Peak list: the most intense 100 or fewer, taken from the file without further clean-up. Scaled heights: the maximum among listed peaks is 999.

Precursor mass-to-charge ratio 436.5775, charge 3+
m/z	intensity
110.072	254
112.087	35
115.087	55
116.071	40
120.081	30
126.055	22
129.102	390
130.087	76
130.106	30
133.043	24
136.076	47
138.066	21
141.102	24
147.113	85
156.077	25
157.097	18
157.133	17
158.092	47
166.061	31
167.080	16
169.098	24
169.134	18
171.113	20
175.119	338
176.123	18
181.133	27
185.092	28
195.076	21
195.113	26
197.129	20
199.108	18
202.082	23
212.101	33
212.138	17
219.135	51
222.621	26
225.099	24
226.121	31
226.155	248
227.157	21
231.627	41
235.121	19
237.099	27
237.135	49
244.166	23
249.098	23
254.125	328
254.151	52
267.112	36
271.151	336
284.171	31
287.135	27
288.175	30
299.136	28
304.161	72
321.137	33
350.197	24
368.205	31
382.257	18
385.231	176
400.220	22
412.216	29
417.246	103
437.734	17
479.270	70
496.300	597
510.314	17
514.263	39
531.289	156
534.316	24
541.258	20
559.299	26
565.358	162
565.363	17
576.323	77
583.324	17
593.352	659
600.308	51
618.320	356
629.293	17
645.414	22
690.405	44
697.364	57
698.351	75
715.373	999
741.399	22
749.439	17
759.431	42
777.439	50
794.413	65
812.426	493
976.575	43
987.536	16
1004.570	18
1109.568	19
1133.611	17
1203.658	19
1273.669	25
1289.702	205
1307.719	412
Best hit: NRPKPPSNLER
Confidence: very high, 99%
Other contenders: nothing close
Modified residues: none; Chemical formula: C55H94N20O17; Theoretical neutral mass: 1306.7106 Da; Error: +0.1 ppm; Matched intensity: 72%; Bond coverage: 9 of 10; Precursor neutral mass: 1306.711 Da; Order not shown by the fragments: N1-R2
Marked peaks:
y1 +R	175.119
y2 +E	304.161
y3 +L	417.246
y4 +N	531.289
y5 +S	618.320
y6 +P	715.373
y7 +P	812.426
b2 +NR	271.151
b3 +P	368.205
b4 +K	496.300
b5 +P	593.352
b6 +P	690.405
b7 +S	777.439
b9 +NL	1004.570
b10 +E	1133.611
y1-NH3	158.092
y2-NH3	287.135
y3-NH3	400.220
y4-NH3	514.263
y5-H2O	600.308
y6-H2O	697.364
y6-NH3	698.351
y7-H2O	794.413
b2-NH3	254.125
b3-H2O	350.197
b4-NH3	479.270
b5-NH3	576.323
b5-H2O^2	288.175
b7-H2O	759.431
b9-NH3	987.536
a5	565.358
a7	749.439
a9	976.575
precursor	1307.719
int(PS-CO)	157.097
int(PS-H2O)	167.080
int(PS)	185.092
int(PP)	195.113
int(SN)	202.082
int(PK)	226.155
int(PSN)	299.136
int(RPK)	382.257
int(PSNLE)	541.258
imm(R-NH3)	112.087
y1 M+1	176.123
int(PK) M+1	227.157

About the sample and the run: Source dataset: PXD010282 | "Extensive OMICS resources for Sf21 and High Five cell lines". Organisms in this study: Spodoptera frugiperda and Trichoplusia ni. Conditions of this sample: strain: Sf21; material: cells; extract: tryptic peptides, high pH reversed-phase prefractionated; method: MaxQuant Andromeda peak list, HCD FTMS. Digestion was done with trypsin. Processing: isotope clusters collapsed and converted to charge 1; other peaks left as measured.